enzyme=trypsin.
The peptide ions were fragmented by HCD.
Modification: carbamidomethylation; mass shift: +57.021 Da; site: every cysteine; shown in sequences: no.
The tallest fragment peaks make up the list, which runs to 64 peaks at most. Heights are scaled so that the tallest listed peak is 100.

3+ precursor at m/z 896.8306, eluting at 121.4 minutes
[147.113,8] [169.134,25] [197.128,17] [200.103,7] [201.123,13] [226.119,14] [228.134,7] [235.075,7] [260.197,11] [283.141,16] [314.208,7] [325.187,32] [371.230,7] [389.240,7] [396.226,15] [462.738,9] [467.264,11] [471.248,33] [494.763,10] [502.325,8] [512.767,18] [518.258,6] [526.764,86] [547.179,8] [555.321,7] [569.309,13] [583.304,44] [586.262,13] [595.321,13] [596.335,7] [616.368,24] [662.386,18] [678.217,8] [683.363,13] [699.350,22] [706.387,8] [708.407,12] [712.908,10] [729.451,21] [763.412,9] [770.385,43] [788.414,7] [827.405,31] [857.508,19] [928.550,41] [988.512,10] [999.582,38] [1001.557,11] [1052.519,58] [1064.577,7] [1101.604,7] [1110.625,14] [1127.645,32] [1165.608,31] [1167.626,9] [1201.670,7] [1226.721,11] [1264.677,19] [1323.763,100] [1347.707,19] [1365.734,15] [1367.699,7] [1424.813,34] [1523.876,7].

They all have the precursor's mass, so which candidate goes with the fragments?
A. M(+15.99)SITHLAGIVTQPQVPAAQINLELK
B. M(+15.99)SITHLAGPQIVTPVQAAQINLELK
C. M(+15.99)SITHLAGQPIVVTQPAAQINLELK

Answer: B
How many b and y ions does each candidate match? 18 for A, 29 for B and 22 for C.

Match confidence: 99%
What each peak is: 1323.763 y12, 526.764 b10^2+, 1052.519 b10, 583.304 b11^2+, 770.385 b7, 928.550 y8, 999.582 y9, 1424.813 y13, 325.187 int. PVQ, 1127.645 y10, 1165.608 b11, 827.405 b8, 169.134 int. PV-28, 616.368 y5, 699.350 b6, 729.451 y6, 1347.707 b13-18, 1264.677 b12, 857.508 y7, 662.386 y12^2+, 197.128 int. PV, 283.141 int. GPQ, 396.226 int. GPQI, 1365.734 b13, 1110.625 y10-17, 226.119 int. PQ, 595.321 int. PVQAAQ, 201.123 int. SI, 586.262 b5, 683.363 b13^2+, 467.264 int. PVQAA, 260.197 y2, 1226.721 y11, 712.908 y13^2+, 462.738 b9^2+, 763.412 b8-64, 147.113 y1, 502.325 y4, 706.387 b7-64, 371.230 y3-18, 1523.876 y14, 200.103 int. QA, 389.240 y3, 228.134 int. VQ, 314.208 int. IVT, 555.321 y10-18^2+, 1101.604 b11-64, 235.075 b2